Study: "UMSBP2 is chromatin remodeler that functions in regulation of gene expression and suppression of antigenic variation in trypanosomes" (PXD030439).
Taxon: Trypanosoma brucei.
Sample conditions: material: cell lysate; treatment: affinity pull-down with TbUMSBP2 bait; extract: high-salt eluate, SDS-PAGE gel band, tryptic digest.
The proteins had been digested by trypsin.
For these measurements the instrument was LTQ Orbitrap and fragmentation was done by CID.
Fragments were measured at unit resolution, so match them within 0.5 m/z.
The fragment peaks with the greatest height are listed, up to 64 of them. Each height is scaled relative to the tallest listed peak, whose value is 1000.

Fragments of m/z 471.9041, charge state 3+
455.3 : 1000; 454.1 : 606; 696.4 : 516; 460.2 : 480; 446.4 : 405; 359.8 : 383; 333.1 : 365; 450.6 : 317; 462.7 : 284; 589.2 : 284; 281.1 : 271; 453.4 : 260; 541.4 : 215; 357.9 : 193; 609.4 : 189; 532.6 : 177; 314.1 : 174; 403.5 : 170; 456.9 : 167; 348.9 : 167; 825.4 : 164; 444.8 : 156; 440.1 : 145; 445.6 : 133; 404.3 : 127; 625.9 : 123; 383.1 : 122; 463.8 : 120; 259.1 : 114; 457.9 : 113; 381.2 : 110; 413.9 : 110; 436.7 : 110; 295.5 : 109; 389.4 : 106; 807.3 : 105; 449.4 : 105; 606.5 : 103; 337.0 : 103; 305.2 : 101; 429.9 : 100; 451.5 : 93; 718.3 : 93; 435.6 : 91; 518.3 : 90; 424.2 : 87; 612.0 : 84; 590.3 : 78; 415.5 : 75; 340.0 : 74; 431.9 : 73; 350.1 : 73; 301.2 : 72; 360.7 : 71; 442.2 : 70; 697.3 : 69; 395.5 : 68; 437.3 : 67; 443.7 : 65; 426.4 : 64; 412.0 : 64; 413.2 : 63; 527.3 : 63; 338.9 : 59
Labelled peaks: 696.4: y6, 446.4: y4, 359.8: b6 2+, 333.1: y3, 589.2: b5, 541.4: b9 2+, 609.4: y5, 403.5: b7 2+, 348.9: y6 2+, 825.4: y7, 259.1: b2-NH3 or y2-NH3, 718.3: b6, 518.3: b4, 590.3: b5 isotope, 697.3: y6 isotope
Sequence: M[Oxidation]KEIAESYLGEK
P(correct): 99%
Close rivals: -
Formula: C61H100N14O22S
Calculated monoisotopic mass: 1412.6857 Da
Explained intensity: 31%
From protein: Heat shock 70 kDa protein, putative (Tb07.29K4.620, Q57VR7)
Protein positions: 126-137
Species: Trypanosoma brucei
Precursor neutral mass: 1412.690 Da